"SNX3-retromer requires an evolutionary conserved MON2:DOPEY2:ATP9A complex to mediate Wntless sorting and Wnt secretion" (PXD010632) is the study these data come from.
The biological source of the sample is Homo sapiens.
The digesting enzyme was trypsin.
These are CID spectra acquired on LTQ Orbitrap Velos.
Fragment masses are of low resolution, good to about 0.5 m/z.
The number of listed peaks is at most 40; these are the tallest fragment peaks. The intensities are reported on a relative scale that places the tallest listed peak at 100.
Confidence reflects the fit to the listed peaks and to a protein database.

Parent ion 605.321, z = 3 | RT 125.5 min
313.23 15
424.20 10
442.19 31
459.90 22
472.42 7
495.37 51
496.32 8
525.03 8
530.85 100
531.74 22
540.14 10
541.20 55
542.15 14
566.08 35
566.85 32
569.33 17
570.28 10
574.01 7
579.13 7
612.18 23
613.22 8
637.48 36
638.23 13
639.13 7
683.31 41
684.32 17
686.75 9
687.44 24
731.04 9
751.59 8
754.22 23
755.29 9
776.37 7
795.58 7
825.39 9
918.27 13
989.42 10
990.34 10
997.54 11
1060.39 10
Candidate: YGLSAAAAAAAAAAAAVEQR[+10.0083]
Chance of being right: 90%
Next best: none close
Modified residues: a heavy SILAC label on R20
Chemical formula: C71[13C]6H126N20[15N]4O26
Calculated mass: 1812.9358 Da
Bonds covered: 9 of 19
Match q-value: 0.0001
Protein: Probable E3 ubiquitin-protein ligase IRF2BPL (IRF2BPL, Q9H1B7)
Organism: Homo sapiens
Residues whose order the peaks leave open: Y1-A9, Q19-R20
Peak identities:
y2: 313.23
b10^2 or y3-H2O: 424.20
y3: 442.19
b11^2: 459.90
b12^2: 495.37
b13^2: 530.85
y4: 541.20
y4 iso1: 542.15
b14^2: 566.08
y5: 612.18
y5 iso1: 613.22
b16^2: 637.48
y6: 683.31
y6 iso1: 684.32
b17^2: 686.75
b18^2: 751.59
y7: 754.22
y7 iso1: 755.29
b9: 776.37
y8: 825.39
b11: 918.27
b12: 989.42
b13: 1060.39